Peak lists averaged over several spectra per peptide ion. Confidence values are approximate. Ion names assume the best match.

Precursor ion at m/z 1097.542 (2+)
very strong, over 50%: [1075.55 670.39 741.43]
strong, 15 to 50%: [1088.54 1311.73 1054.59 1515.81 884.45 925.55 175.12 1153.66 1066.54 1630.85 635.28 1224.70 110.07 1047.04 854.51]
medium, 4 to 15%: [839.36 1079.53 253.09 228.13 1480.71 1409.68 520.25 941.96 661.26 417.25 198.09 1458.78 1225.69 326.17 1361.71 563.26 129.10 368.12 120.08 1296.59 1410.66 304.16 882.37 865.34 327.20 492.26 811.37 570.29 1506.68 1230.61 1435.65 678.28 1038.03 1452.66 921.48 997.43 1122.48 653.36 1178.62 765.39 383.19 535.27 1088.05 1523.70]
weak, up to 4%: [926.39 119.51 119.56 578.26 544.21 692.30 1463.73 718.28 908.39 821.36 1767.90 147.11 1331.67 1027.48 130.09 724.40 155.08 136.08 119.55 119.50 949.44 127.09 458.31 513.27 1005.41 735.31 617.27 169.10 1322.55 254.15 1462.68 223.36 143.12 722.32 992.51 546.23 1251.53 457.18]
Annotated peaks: 175.12 is y(1) +R | 304.16 is y(2) +E | 417.25 is y(3) +I | 670.39 is y(6) +PGV | 741.43 is y(7) +A | 854.51 is y(8) +I | 925.55 is y(9) +A | 1054.59 is y(10) +E | 1153.66 is y(11) +V | 1224.70 is y(12) +A | 1311.73 is y(13) +S | 1458.78 is y(14) +F | 1515.81 is y(15) +G | 1630.85 is y(16) +D | 1767.90 is y(17) +H | 884.45 is y(17)^2+ | 155.08 is b(2) +GP | 635.28 is b(12)^2+ | 653.36 is y(6)-NH3 | 724.40 is y(7)-NH3 | 546.23 is b(5)-H2O | 661.26 is b(6)-H2O | 718.28 is b(7)-H2O | 865.34 is b(8)-H2O | 1122.48 is b(11)-H2O | 1251.53 is b(12)-H2O | 1435.65 is b(14)-H2O | 1506.68 is b(15)-H2O | 127.09 is a(2) | 1088.54 is precursor-H2O^2+ | 169.10 is int AP | 253.09 is int HD | 254.15 is int PGV | 457.18 is int HDGF | 110.07 is imm H | 120.08 is imm F | 1225.69 is y(12) isotope
Proposed sequence: GPLD(co2)HDGFSAVEAIAPGVIER
Estimated confidence: almost certain, 99%
Modifications: carboxylation on D4
Theoretical neutral mass: 2193.0702 Da
Cleavages seen: 16 of 20
From protein: ATP synthase subunit alpha (atpA, P0ABB0)
Position in protein: 119-139
Residues the ladder does not order: G1-P2, L3-D4, P16-V18

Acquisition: Sample organism: Escherichia coli. Fragmentation technique: HCD.